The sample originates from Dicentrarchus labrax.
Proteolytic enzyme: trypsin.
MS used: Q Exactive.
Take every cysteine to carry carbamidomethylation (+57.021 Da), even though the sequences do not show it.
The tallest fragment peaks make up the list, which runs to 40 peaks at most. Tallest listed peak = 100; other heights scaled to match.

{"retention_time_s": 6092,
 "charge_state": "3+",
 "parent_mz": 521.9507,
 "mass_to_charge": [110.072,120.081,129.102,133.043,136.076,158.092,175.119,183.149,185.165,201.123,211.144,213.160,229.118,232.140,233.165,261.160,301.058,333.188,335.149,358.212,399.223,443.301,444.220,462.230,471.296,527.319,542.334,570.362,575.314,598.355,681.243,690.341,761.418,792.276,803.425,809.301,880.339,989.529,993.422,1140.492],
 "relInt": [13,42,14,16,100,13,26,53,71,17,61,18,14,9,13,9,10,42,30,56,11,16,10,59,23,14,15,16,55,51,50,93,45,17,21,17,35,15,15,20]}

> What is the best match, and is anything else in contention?
KADVLAYLDLETGR
Confidence: confident

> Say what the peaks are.
175.119 is y1; 232.140 is y2; 333.188 is y3; 462.230 is y4; 575.314 is y5; 690.341 is y6; 803.425 is y7; 527.319 is b5; 598.355 is b6; 761.418 is b7; 989.529 is b9; 158.092 is y1-NH3; 444.220 is y4-H2O; 570.362 is a6; 185.165 is internal VL-CO; 201.123 is internal LD-CO; 213.160 is internal VL; 229.118 is internal LD; 399.223 is internal ADVL; 136.076 is imm(Y)

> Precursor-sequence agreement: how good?
theoretical_mz=521.9508; error=-0.1 ppm.

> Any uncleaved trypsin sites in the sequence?
Yes, 1: after K1.

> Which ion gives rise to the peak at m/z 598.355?
m/z 598.355 is due to b6, that is, the first 6 residues (KADVLA), charge 1+.